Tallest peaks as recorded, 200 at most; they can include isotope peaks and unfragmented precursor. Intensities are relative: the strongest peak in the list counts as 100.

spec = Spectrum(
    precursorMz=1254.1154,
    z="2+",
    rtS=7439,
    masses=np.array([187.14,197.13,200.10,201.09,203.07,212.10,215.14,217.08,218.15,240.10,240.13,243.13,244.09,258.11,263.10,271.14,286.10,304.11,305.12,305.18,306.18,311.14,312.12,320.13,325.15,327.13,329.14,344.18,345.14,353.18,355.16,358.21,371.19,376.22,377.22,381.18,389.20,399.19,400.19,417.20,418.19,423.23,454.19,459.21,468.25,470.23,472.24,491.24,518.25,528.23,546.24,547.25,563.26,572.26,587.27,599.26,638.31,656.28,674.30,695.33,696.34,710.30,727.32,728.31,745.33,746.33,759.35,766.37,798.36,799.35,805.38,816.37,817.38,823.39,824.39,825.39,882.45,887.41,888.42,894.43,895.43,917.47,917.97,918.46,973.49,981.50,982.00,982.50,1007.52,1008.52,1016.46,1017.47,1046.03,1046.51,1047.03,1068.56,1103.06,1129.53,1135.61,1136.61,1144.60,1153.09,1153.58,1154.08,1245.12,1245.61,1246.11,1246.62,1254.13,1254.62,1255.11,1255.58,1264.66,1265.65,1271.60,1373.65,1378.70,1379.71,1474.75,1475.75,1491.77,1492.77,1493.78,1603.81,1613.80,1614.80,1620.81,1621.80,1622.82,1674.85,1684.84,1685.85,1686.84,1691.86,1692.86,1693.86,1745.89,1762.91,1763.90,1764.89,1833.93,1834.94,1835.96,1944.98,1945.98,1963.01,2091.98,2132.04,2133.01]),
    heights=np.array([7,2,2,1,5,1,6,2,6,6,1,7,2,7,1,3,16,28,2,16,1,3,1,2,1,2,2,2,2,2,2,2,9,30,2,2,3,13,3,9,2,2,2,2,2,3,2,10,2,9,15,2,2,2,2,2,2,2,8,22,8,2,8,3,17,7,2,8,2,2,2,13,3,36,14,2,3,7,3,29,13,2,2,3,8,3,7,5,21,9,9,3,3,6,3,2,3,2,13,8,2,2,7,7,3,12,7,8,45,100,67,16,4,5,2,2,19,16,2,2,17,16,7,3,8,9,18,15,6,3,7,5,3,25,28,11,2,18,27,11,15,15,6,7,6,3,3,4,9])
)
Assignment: SDTLEQAAAELNEKLAGAGFDASAK
Est. probability: 99%
Mods: none; Formula: C106H171N29O41; Calculated monoisotopic mass: 2506.2187 Da; Precursor error: -1.0 ppm; Explained intensity: 70%; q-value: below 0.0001; From protein: Sterol carrier family protein (SPO1415, Q5LTJ9); Protein positions: 2-26; Precursor neutral mass: 2506.216 Da; Order taken from the database: S1-D2, A24-K25
Labelled peaks: 823.39: y9, 376.22: y4, 894.43: y10, 304.11: b3, 1692.86: y17 iso1, 1763.90: y18 iso1, 1691.86: y17, 695.33: y7, 1007.52: y11, 1378.70: y14, 1762.91: y18, 1620.81: y16, 1491.77: y15, 745.33: b7, 305.18: y3, 286.10: b3-H2O, 1379.71: y14 iso1, 1492.77: y15 iso1, 546.24: b5, 1834.94: y19 iso1, 1833.93: y19, 824.39: y9 iso1, 816.37: b8, 399.19: b4-H2O, 1135.61: y12, 895.43: y10 iso1, 1245.61: precursor-NH3++, 1693.86: y17 iso2, 1764.89: y18 iso2, 491.24: y5, 417.20: b4, 1016.46: b10, 1008.52: y11 iso1, 1614.80: b15 iso1, 528.23: b5-H2O, 371.19: internal LEQ, 674.30: b6, 1246.62: precursor-NH3++ iso2, 766.37: y8, 1136.61: y12 iso1, 696.34: y7 iso1, 1613.80: b15, 727.32: b7-H2O, 1684.84: b16, 1246.11: precursor-NH3++ iso1, 187.14: internal TL-CO, 746.33: b7 iso1, 887.41: b9, 1944.98: y20-NH3, 243.13: internal LE, 1493.78: y15 iso2, 258.11: internal EQ, 1945.98: y20-NH3 iso1, 1835.96: y19 iso2, 215.14: internal TL, 240.10: internal EQ-H2O, 218.15: y2, 1685.85: b16 iso1, 203.07: b2, 1264.66: y13, 2132.04: b21, 311.14: internal EQA-H2O, 1046.03: y21++, 981.50: y20++, 389.20: a4, 1686.84: b16 iso2, 817.38: b8 iso1, 271.14: internal QAA, 888.42: b9 iso1, 728.31: b7-NH3, 1245.12: precursor-H2O++, 1603.81: y16-NH3, 1674.85: y17-NH3, 1474.75: y15-NH3, 344.18: internal TLE, 377.22: y4 iso1, 1129.53: b11, 1153.09: y23++, 1745.89: y18-NH3, 917.97: y19++ iso1, 200.10: internal QA, 1475.75: y15-NH3 iso1, 472.24: internal TLEQ, 320.13: internal GFD, 799.35: b8-NH3, 217.08: internal DT, 917.47: y19++, 518.25: a5, 798.36: b8-H2O, 825.39: y9 iso2, 329.14: internal EQA, 358.21: y4-H2O, 547.25: b5 iso1, 305.12: b3 iso1, 638.31: y6, 805.38: y9-H2O, 656.28: b6-H2O, 459.21: internal DTLE, 197.13: internal TL-H2O, 244.09: internal NE, 353.18: internal LEQ-H2O, 306.18: y3 iso1, 263.10: internal FD, 201.09: internal AE

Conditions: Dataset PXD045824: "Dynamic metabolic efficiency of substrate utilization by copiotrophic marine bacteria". Species listed for the study: Alteromonas macleodii and Ruegeria pomeroyi DSS-3. Recorded for this sample: strain: DSS-3; material: cells; medium: acetate. Protease: trypsin. Which instrument? Orbitrap Fusion.